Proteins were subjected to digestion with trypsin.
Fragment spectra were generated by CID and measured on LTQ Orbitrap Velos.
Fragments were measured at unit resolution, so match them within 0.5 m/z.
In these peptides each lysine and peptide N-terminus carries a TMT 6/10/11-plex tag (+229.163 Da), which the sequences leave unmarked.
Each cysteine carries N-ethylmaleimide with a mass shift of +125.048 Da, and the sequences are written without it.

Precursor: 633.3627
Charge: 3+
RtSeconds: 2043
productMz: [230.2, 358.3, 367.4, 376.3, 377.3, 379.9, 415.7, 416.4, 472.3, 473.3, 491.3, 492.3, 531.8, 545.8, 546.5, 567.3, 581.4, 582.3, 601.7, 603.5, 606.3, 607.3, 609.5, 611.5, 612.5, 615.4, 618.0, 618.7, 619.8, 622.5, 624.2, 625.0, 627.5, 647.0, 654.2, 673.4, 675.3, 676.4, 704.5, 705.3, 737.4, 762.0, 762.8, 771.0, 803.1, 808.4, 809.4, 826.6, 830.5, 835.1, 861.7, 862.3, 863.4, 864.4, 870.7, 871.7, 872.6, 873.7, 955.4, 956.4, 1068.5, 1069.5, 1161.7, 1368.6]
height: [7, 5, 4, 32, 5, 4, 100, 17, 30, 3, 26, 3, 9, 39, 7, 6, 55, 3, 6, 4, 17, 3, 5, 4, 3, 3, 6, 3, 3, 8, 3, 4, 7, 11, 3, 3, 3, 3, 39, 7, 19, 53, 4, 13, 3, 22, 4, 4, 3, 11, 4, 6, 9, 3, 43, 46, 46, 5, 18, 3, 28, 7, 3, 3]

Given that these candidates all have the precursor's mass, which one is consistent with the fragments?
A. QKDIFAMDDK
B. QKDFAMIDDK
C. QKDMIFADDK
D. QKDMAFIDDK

Option A. Matches among the b and y ions: 18 for A, 11 for B, 12 for C and 11 for D.

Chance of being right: 0.99
Matched peaks:
y1+ 376.3
y1+ M+1 377.3
b3++ 415.7
b4++ 472.3
y2+ 491.3
y2+ M+1 492.3
b5++ 545.8
b6++ 581.4
y3+ 606.3
y3+ M+1 607.3
b7++ 647.0
b8++ 704.5
y4+ 737.4
b9++ 762.0
y9++ 771.0
y5+ 808.4
y5+ M+1 809.4
b3+ 830.5
y6+ 955.4
y6+ M+1 956.4
y7+ 1068.5
y7+ M+1 1069.5
b6+ 1161.7